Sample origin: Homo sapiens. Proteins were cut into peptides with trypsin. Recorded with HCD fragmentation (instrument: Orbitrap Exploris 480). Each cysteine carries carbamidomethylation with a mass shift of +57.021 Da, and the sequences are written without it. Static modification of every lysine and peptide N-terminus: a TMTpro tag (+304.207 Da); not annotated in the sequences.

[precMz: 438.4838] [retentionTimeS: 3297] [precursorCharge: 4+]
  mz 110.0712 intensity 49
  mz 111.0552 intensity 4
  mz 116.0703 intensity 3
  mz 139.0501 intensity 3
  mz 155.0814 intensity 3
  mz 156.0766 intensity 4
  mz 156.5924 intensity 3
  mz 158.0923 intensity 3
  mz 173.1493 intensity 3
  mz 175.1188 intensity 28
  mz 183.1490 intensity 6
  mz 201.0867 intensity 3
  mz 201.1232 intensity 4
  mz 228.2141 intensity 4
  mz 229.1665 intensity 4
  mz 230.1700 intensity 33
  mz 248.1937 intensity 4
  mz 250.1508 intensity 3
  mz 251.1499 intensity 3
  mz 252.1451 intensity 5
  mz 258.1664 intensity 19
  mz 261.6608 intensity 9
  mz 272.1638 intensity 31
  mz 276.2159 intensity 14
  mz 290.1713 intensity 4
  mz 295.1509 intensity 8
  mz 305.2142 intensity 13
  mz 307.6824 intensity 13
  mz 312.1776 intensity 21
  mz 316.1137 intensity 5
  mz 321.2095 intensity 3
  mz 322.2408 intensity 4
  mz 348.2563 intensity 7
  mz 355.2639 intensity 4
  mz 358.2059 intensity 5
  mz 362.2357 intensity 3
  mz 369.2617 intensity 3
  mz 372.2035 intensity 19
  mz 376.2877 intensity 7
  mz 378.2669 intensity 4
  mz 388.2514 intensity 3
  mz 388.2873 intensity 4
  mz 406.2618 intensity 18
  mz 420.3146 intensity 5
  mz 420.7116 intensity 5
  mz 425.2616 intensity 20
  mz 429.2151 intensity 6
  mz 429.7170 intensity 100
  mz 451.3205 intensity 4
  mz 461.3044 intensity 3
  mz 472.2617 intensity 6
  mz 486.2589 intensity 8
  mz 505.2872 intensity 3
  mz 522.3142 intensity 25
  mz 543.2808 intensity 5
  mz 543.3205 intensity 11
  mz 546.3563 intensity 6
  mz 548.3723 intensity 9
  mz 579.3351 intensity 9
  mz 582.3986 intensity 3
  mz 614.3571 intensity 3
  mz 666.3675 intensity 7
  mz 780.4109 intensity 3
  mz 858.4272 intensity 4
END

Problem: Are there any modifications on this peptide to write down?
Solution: Modifications to report: none.

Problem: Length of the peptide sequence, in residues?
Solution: It has 13 residues.

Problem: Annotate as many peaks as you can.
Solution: [(175.1188, "y1+"), (312.1776, "y2+"), (156.5924, "y2++"), (425.2616, "y3+"), (522.3142, "y4+"), (261.6608, "y4++"), (579.3351, "y5+"), (290.1713, "y5++"), (666.3675, "y6+"), (780.4109, "y7+"), (406.2618, "b1+"), (543.3205, "b2+"), (272.1638, "b2++"), (614.3571, "b3+"), (307.6824, "b3++"), (372.2035, "b4++"), (858.4272, "b5+"), (429.7170, "b5++"), (486.2589, "b6++"), (543.2808, "b7++"), (158.0923, "y1-NH3+"), (295.1509, "y2-NH3+"), (505.2872, "y4-NH3+"), (420.7116, "b5-H2O++"), (378.2669, "a1+"), (155.0814, "GP internal"), (201.0867, "AE internal"), (251.1499, "LH internal"), (316.1137, "AED internal"), (110.0712, "imm H"), (305.2142, "cleaved tag")]

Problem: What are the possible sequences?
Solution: {"THAEDLNSGPLHR": 0.99}

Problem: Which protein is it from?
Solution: Tyrosine-protein kinase Fer (FER, P16591), residues 87 to 99.